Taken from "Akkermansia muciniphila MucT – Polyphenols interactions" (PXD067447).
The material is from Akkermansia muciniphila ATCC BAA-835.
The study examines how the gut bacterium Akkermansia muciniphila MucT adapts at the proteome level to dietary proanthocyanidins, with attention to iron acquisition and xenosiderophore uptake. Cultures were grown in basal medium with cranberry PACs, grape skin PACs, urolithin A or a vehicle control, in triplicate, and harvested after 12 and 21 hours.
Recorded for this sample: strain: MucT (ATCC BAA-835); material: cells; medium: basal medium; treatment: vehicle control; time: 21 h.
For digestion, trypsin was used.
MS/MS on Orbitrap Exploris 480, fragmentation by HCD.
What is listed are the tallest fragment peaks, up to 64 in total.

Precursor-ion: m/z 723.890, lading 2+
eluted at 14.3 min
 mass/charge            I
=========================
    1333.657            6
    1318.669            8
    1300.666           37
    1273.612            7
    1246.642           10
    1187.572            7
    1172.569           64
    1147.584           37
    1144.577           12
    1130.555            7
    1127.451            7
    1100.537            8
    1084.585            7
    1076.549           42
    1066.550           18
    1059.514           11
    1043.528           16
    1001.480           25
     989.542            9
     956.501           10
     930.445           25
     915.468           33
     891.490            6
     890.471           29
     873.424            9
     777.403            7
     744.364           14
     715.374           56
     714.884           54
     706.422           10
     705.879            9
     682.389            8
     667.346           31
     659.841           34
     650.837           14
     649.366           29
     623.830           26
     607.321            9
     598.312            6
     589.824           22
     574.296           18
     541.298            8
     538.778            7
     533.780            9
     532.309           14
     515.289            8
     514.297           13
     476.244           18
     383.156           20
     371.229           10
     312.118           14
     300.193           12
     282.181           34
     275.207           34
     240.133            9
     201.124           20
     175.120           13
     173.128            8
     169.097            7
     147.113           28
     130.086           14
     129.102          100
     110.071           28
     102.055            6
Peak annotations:
| m/z | ion |
|---|---|
| 147.113 | y1 |
| 275.207 | y2 |
| 532.309 | y4 |
| 890.471 | y7 |
| 1076.549 | y8 |
| 538.778 | y8^2 |
| 1147.584 | y9 |
| 574.296 | y9^2 |
| 1246.642 | y10 |
| 623.830 | y10^2 |
| 667.346 | y11^2 |
| 201.124 | b2 |
| 300.193 | b3 |
| 371.229 | b4 |
| 915.468 | b8 |
| 1043.528 | b9 |
| 1172.569 | b10 |
| 1300.666 | b11 |
| 650.837 | b11^2 |
| 129.102 | y1-H2O |
| 130.086 | y1-NH3 |
| 514.297 | y4-H2O |
| 1059.514 | y8-NH3 |
| 1130.555 | y9-NH3 |
| 282.181 | b3-H2O |
| 173.128 | a2 |
| 1144.577 | a10 |
| 714.884 | p-H2O^2 |
| 715.374 | p-NH3^2 |
| 102.055 | imm. E |
Best hit: LSVAWSRDQEKK (confidence 0.99)
Mods: none; Chemical formula: C63H103N19O20; Theoretical neutral mass: 1445.7627 Da; Explained intensity: 65%; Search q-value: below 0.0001; Protein match: assimilatory sulfite reductase (NADPH) (Amuc_0631, B2UPJ1); Organism: Akkermansia muciniphila; Order not shown by the fragments: S6-D8